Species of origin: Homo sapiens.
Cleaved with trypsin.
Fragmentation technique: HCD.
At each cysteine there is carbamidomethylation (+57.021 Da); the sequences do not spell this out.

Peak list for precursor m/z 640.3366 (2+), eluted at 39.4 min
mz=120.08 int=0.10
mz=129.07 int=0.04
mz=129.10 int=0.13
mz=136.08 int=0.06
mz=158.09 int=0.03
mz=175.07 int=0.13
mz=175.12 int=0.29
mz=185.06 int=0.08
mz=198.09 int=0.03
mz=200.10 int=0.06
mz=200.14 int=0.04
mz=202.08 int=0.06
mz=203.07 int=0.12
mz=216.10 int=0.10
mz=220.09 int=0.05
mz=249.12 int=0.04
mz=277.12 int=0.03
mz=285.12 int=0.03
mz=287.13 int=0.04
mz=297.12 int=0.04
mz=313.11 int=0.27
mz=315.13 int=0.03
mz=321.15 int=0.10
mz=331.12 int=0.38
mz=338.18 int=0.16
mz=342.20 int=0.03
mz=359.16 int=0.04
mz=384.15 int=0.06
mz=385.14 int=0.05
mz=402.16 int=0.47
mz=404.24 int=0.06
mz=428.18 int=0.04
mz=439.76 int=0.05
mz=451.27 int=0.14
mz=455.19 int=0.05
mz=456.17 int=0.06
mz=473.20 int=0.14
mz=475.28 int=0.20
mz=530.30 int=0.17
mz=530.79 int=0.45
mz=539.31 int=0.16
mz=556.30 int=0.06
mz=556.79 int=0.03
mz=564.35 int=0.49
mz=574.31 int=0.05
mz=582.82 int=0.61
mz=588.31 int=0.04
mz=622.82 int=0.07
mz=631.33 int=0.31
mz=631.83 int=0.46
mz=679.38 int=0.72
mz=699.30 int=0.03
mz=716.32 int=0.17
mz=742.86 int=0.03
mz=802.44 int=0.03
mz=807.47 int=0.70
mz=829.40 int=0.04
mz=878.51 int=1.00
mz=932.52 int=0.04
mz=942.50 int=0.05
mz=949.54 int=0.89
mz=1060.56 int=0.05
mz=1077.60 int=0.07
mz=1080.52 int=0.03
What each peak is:
136.08 → Imm-Y
158.09 → y(1)-NH3
175.07 → a(2)
175.12 → y(1)
185.06 → b(2)-H2O
198.09 → int. SQ-H2O
200.10 → int. QA
200.14 → int. AK
203.07 → b(2)
216.10 → int. SQ
287.13 → int. SQA
313.11 → b(3)-H2O
321.15 → y(2)-NH3
331.12 → b(3)
338.18 → y(2)
342.20 → int. DLL
384.15 → b(4)-H2O
385.14 → b(4)-NH3
402.16 → b(4)
404.24 → y(6)^2+
439.76 → y(7)^2+
451.27 → y(3)
455.19 → b(5)-H2O
456.17 → b(5)-NH3
473.20 → b(5)
475.28 → y(8)^2+
530.30 → y(9)-H2O^2+
530.79 → y(9)-NH3^2+
539.31 → y(9)^2+
564.35 → y(4)
574.31 → y(10)-NH3^2+
582.82 → y(10)^2+
631.33 → precursor-H2O^2+
631.83 → precursor-NH3^2+
679.38 → y(5)
716.32 → b(7)
807.47 → y(6)
829.40 → b(8)
878.51 → y(7)
932.52 → y(8)-NH3
949.54 → y(8)
1077.60 → y(9)
Proposed sequence: DSQAAKDLLYR
Match confidence: firm, 99%
Mods: none
Monoisotopic mass: 1278.6568 Da
Precursor mass error: +1.4 ppm
Matched intensity: 90%
From protein: Sorting nexin-32 (SNX32, Q86XE0)
Position in protein: 299-309
Precursor neutral mass: 1278.659 Da
Order not shown by the fragments: none